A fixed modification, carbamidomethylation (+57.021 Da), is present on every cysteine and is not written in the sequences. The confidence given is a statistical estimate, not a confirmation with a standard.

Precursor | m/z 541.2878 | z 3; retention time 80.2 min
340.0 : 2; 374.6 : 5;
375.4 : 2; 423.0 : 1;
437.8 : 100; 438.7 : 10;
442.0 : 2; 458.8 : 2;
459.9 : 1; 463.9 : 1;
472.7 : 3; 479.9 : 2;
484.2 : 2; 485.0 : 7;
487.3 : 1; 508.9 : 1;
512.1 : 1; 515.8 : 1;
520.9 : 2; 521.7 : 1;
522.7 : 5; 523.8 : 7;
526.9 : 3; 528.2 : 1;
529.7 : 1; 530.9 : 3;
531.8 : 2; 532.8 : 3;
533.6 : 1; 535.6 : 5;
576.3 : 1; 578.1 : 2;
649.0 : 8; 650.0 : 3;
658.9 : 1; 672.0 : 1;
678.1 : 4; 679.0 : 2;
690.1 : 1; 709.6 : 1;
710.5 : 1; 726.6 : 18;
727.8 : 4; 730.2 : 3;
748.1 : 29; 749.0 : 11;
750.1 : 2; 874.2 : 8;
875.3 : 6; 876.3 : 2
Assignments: y6 (678.1) | y8 (874.2) | y8^2 (437.8) | y10^2 (522.7) | y13^2 (726.6) | b6 (649.0) | b7 (748.1) | b7^2 (374.6) | b9^2 (472.7) | b6 iso1 (650.0) | y6 iso1 (679.0) | b7 iso1 (749.0)
Assignment: GLYDEAVPVFDVLGK
Confidence: 90%
Close rivals: nothing close
Chemical formula: C76H116N16O23
Matched intensity: 68%
Order taken from the database: G1-L2, Y3-E5, P8-V9, F10-K15

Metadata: Digest: trypsin. Fragmentation was carried out by CID. MS2 resolution: low (0.5 m/z tolerance).